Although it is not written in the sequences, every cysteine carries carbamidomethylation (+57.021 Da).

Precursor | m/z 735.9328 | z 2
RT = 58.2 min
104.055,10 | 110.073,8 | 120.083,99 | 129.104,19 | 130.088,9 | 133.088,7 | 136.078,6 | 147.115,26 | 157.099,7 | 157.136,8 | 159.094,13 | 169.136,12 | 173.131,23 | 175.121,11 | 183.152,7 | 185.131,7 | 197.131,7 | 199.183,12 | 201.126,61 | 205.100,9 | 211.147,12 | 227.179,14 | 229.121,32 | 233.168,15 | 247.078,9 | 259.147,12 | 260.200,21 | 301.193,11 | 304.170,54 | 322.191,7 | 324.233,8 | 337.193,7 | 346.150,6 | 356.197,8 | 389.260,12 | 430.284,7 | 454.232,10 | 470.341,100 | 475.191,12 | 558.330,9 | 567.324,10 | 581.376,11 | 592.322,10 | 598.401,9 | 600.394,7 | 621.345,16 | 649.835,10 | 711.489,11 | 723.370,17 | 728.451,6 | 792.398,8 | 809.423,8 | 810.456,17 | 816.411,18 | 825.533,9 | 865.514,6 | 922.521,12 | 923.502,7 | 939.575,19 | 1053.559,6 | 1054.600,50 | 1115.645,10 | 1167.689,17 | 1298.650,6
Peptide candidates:
  VGFLDNNLQPLLK (confidence 99%)
Monoisotopic mass: 1469.8242 Da
Precursor error: +18.2 ppm
Explained intensity: 61%
Bond coverage: 10 of 12
Observed mass: 1469.851 Da
Order not shown by the fragments: V1-G2, P10-L11
Annotation:
imm F 120.083
a2+ 129.104
y1-NH3+ 130.088
y1+ 147.115
b2+ 157.099
int. PL-CO 183.152
int. LL-CO 199.183
int. LD-CO 201.126
int. GF 205.100
int. PL 211.147
int. LL 227.179
int. LD 229.121
y2+ 260.200
b3+ 304.170
int. PLL 324.233
int. NLQ 356.197
y4+ 470.341
y5-NH3+ 581.376
y5+ 598.401
y6+ 711.489
y7+ 825.533
y8+ 939.575
y9+ 1054.600
y10+ 1167.689

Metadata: The sample: material: bacterial cells; medium: meat simulation medium; time: exponential growth phase. Digestion protease: trypsin. Run on Q Exactive HF-X, fragmented with HCD.